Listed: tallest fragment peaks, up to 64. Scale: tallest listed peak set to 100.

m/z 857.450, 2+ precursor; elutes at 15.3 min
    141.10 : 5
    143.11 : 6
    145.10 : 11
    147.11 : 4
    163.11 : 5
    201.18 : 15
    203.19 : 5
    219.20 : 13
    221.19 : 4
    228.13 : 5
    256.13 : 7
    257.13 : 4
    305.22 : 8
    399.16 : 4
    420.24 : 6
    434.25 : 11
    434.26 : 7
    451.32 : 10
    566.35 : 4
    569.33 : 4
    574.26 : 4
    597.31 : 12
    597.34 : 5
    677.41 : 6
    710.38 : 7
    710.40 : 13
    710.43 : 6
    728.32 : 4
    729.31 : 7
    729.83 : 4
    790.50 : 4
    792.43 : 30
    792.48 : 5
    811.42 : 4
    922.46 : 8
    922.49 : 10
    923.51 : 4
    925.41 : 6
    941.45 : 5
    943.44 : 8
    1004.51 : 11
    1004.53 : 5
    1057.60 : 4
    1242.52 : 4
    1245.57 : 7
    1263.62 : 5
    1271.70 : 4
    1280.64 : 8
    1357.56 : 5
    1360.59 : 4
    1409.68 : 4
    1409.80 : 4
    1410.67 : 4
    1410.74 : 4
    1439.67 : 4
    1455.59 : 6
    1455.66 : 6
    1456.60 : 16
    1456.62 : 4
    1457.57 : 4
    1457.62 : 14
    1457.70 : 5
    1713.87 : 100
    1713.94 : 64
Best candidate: [iTRAQ8plex]-EYIPDPEDK[iTRAQ8plex] [firm, 99%]
Modifications: an iTRAQ 8-plex tag on the N-terminus and an iTRAQ 8-plex tag on K9
Monoisotopic mass: 1712.9082 Da
Intensity explained: 21%
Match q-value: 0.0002
Residues whose order the peaks leave open: P4-D5, P6-E7
Fragment matches: 451.32 is y1, 566.35 is y2, 792.43 is y4, 1004.51 is y6, 1280.64 is y8, 434.25 is b1, 597.31 is b2, 710.40 is b3, 922.49 is b5, 1263.62 is b8, 1245.57 is b8-H2O, 569.33 is a2

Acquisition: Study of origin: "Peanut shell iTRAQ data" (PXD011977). Biological source: Arachis hypogaea. Protease for the digest: trypsin. Data acquired on TripleTOF 5600.